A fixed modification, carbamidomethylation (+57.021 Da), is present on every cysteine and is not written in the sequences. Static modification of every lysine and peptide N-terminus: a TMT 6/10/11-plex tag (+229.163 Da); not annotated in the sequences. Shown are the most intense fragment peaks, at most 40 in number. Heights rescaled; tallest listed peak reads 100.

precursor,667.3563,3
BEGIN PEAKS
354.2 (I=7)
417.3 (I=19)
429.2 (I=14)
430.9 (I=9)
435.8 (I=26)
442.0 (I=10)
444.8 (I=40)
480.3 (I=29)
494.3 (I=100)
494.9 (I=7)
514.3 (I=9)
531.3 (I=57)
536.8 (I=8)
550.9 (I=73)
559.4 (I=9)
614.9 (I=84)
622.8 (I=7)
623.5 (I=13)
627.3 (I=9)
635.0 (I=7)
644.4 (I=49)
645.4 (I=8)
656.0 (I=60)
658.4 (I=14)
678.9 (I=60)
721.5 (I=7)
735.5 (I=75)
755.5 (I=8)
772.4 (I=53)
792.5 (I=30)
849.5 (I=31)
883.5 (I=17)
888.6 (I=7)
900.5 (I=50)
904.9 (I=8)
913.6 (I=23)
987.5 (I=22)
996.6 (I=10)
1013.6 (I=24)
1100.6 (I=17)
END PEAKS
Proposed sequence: PSHSSYVLQQLNNQR
Probability correct: 99%
Other contenders: -
Molecular formula: C83[13C]4H139N26[15N]O27
Calculated monoisotopic mass: 1999.0438 Da
Mass error: +1.6 ppm
Matched intensity: 79%
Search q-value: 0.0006
Protein: Zinc finger and BTB domain-containing protein 1 (ZBTB1, Q9Y2K1)
Protein's organism: Homo sapiens
Order not fixed by the main ion series: P1-Y6
Identified fragments:
| m/z | ion |
|---|---|
| 417.3 | y3 |
| 444.8 | b6^2 |
| 494.3 | b7^2 |
| 514.3 | y4-NH3 |
| 531.3 | y4 |
| 550.9 | b8^2 |
| 614.9 | b9^2 |
| 627.3 | y5-NH3 |
| 644.4 | y5 |
| 645.4 | y5 iso1 |
| 678.9 | b10^2 |
| 735.5 | b11^2 |
| 755.5 | y6-NH3 |
| 772.4 | y6 |
| 792.5 | b12^2 |
| 849.5 | b13^2 |
| 883.5 | y7-NH3 |
| 888.6 | b6 |
| 900.5 | y7 |
| 913.6 | b14^2 |
| 987.5 | b7 |
| 996.6 | y8-NH3 |
| 1013.6 | y8 |
| 1100.6 | b8 |

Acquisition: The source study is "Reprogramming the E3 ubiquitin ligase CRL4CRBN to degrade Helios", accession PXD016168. The sample analysed here came from Homo sapiens. Enzyme: trypsin. Acquisition: CID on Orbitrap Fusion Lumos. Fragment tolerance: 0.5 m/z.